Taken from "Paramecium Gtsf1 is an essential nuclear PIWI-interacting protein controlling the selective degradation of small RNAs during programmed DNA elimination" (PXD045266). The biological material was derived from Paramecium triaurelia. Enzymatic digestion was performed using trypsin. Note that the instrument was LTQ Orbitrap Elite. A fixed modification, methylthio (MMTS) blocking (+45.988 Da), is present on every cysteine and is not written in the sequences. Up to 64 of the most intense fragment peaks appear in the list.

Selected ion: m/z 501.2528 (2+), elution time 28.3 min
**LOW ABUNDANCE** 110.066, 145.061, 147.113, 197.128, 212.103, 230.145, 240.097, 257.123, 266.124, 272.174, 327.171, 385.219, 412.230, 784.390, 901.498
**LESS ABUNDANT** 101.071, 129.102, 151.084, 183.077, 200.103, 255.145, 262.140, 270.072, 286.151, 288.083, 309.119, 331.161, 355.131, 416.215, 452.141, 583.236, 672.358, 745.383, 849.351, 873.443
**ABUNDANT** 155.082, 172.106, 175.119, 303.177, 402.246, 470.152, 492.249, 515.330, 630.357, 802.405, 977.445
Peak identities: 175.119 -> y1 +R, 303.177 -> y2 +Q, 402.246 -> y3 +V, 515.330 -> y4 +L, 630.357 -> y5 +D, 745.383 -> y6 +D, 802.405 -> y7 +G, 873.443 -> y8 +A, 200.103 -> b2 +QA, 257.123 -> b3 +G, 286.151 -> y2-NH3, 385.219 -> y3-NH3, 784.390 -> y7-H2O, 183.077 -> b2-NH3, 240.097 -> b3-NH3, 470.152 -> b5-NH3, 583.236 -> b6-NH3, 101.071 -> a1, 172.106 -> a2, 492.249 -> precursor-H2O++, 288.083 -> int(GDD)
Candidate: QAGDDLVQR
Chance of being right: 0.99
PTMs: none
Monoisotopic mass: 1000.4938 Da
Precursor error: -2.7 ppm
Intensity explained: 70%
Cleavages seen: 8 of 8
Neutral mass: 1000.491 Da
Order not fixed by the main ion series: none